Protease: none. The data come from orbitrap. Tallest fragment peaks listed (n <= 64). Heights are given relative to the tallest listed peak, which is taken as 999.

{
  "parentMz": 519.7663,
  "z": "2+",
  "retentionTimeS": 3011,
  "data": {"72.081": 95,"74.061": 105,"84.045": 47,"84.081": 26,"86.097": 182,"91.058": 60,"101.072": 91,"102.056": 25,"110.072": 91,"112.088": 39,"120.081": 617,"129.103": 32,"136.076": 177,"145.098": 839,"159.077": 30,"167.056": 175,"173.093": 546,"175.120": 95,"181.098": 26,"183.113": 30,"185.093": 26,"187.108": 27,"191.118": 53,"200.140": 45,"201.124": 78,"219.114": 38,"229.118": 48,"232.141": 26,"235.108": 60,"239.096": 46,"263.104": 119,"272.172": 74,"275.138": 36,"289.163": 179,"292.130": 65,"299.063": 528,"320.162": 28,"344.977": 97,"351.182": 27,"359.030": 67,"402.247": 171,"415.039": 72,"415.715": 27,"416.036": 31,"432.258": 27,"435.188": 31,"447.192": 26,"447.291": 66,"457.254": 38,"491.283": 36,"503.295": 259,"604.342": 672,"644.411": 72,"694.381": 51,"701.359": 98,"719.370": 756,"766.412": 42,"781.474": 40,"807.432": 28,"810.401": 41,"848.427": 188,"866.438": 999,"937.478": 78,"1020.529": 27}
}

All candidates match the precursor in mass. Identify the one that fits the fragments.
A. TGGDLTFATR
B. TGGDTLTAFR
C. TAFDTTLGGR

The answer is C.

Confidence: 99%
What each peak is:
74.061	a(1)
86.097	imm L/I
112.088	imm R-NH3
120.081	imm F
145.098	a(2)
173.093	b(2)
175.120	y(1)
191.118	internal-AF-CO
219.114	internal-AF
232.141	y(2)
235.108	internal-FD-CO
263.104	internal-FD
289.163	y(3)
320.162	b(3)
351.182	y(7)-H2O^2
402.247	y(4)
435.188	b(4)
503.295	y(5)
604.342	y(6)
701.359	y(7)-H2O
719.370	y(7)
848.427	y(8)-H2O
866.438	y(8)
937.478	y(9)